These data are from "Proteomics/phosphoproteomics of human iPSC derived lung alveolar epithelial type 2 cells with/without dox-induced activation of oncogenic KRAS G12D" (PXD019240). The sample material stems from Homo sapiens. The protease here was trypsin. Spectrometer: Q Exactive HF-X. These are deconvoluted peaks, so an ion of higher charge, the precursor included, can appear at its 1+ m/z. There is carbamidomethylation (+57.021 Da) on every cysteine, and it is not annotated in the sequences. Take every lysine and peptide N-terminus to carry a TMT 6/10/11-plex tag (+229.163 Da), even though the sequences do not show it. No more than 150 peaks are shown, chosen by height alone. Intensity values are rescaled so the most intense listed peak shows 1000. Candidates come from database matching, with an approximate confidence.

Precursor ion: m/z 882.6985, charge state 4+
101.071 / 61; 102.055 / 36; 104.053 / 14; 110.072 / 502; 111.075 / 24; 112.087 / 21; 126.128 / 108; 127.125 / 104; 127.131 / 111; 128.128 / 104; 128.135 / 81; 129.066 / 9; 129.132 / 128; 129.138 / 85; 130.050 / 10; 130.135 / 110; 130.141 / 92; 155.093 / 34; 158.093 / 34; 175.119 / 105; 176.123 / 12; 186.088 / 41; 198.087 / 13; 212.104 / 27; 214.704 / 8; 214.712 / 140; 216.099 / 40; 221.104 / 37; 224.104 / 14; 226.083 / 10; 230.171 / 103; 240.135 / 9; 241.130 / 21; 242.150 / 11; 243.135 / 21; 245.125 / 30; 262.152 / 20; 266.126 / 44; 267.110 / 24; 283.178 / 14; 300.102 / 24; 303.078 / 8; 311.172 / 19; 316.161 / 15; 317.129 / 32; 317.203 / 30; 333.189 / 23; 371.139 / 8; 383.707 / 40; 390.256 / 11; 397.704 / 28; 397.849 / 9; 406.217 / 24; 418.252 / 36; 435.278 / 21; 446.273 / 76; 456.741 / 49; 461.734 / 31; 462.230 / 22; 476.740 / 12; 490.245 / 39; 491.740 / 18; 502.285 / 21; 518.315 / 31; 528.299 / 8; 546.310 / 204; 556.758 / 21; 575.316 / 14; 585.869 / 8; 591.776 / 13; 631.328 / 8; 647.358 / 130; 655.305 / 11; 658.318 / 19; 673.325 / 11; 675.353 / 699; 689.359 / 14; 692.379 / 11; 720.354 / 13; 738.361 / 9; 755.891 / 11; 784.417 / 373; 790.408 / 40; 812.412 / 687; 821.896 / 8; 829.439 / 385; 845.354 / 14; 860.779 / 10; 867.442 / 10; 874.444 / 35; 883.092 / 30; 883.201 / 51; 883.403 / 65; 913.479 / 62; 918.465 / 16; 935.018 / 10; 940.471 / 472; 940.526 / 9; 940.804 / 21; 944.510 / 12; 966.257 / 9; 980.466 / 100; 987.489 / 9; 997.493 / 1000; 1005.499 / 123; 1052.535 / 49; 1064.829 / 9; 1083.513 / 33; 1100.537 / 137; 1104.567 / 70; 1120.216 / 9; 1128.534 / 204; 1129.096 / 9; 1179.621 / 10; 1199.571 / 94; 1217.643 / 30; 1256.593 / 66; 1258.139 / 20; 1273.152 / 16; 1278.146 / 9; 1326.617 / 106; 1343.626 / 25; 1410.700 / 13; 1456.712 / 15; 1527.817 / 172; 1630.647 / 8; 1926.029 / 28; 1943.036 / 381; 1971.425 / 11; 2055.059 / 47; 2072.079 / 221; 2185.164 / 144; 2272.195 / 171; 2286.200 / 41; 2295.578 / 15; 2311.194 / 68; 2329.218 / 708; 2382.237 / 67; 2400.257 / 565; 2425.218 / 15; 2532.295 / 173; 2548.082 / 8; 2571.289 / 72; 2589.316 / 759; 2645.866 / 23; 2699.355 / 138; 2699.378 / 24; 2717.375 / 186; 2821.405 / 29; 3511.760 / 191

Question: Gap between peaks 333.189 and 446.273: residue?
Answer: The peaks are 113.084 apart, matching leucine or isoleucine (L/I) with residue mass 113.084.

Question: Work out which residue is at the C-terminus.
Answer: Arginine, written R.

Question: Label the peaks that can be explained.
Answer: immonium Q (101.071) | immonium E (102.055) | immonium M (104.053) | immonium H (110.072) | immonium H M+1 (111.075) | immonium R-NH3 (112.087) | tag reporter (126.128) | tag reporter (127.125) | tag reporter (127.131) | tag reporter (128.128) | tag reporter (128.135) | int. AG (129.066) | tag reporter (129.132) | tag reporter (129.138) | tag reporter (130.135) | tag reporter (130.141) | y1-NH3 (158.093) | y1 (175.119) | y1 M+1 (176.123) | int. QG (186.088) | int. SQ-H2O (198.087) | int. PN (212.104) | int. SQ (216.099) | whole tag (230.171) | int. LE (243.135) | y2-NH3 (245.125) | y2 (262.152) | int. HQ (266.126) | int. EH (267.110) | int. PNV (311.172) | y3-NH3 (316.161) | int. QGM (317.129) | b1 (317.203) | y3 (333.189) | a2 (390.256) | b5-H2O(2+) (397.704) | b2 (418.252) | y4 (446.273) | b6-H2O(2+) (461.734) | b6-NH3(2+) (462.230) | b7-H2O(2+) (490.245) | a3 (518.315) | b3-H2O (528.299) | b3 (546.310) | y5 (575.316) | b9-NH3(2+) (591.776) | a4 (647.358) | b4 (675.353) | y6 (689.359) | a5 (784.417) | y7 (790.408) | b5 (812.412) | b14(2+) (821.896) | y8 (918.465) | b6 (940.471) | b7-NH3 (980.466) | y9-H2O (987.489) | b7 (997.493) | y9 (1005.499) | a8 (1100.537) | y10 (1104.567) | b8 (1128.534) | b9 (1199.571) | y11 (1217.643) | b10 (1256.593) | b11 (1343.626) | b12 (1456.712) | y14 (1527.817) | y18 (1943.036) | y19-NH3 (2055.059) | y19 (2072.079) | y20 (2185.164) | y21 (2272.195) | y22-H2O (2311.194) | y22 (2329.218) | y23-H2O (2382.237) | y23 (2400.257) | y25-NH3 (2571.289) | y26-NH3 (2699.355) | b25-H2O (2821.405)

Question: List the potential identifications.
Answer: {"STQEHQGMAGSLEGTTRPNVLVSQTNELASR": 0.99}

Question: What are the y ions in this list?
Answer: y1, y2, y3, y4, y5, y6, y7, y8, y9, y10, y11, y14, y18, y19, y20, y21, y22 and y23.